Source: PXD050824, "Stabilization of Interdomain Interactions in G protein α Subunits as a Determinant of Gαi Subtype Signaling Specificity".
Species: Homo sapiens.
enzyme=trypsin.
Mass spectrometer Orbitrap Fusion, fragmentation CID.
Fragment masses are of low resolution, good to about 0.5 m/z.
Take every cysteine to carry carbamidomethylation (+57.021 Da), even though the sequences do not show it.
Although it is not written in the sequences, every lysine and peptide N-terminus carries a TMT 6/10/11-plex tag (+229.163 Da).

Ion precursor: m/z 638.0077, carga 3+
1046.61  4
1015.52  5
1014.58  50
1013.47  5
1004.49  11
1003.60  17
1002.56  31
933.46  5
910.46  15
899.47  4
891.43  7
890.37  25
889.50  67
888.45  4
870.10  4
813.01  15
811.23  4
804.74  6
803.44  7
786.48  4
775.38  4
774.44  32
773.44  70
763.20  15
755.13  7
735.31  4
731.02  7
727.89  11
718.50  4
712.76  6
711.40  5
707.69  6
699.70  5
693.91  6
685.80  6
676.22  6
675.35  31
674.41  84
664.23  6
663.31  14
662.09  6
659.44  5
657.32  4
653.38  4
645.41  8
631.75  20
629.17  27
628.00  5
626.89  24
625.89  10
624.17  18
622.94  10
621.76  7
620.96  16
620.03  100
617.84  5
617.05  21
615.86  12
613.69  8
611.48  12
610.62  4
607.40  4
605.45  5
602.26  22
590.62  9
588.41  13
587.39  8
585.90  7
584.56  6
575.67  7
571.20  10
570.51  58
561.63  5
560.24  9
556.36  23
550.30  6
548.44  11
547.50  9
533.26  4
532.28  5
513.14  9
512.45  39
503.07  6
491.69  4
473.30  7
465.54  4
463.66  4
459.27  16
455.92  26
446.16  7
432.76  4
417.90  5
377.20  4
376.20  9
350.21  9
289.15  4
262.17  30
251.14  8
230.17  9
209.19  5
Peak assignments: 620.03 (b9++), 674.41 (y6+), 773.44 (y7+), 889.50 (b6+), 570.51 (b8++), 512.45 (y9++), 1002.56 (b7+), 675.35 (y6+ isotope), 455.92 (y8++), 890.37 (b6+ isotope), 1003.60 (b7+ isotope), 459.27 (y4+), 763.20 (b12++), 910.46 (y8+), 663.31 (b10++), 230.17 (y4++), 587.39 (y5+), 645.41 (b4+), 532.28 (b3+), 289.15 (y2+), 657.32 (y6-NH3+)
Sequences that fit: {"STNIEDLHVSQAVNR": "confident"}
Mods: only the fixed ones; Formula: C77[13C]4H135N24[15N]O28; Monoisotopic mass: 1911.0013 Da; Error: -0.0 ppm; Explained intensity: 47%; Bond coverage: 10 of 14; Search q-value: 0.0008; Residues the ladder does not order: S1-N3, E5-D6, N14-R15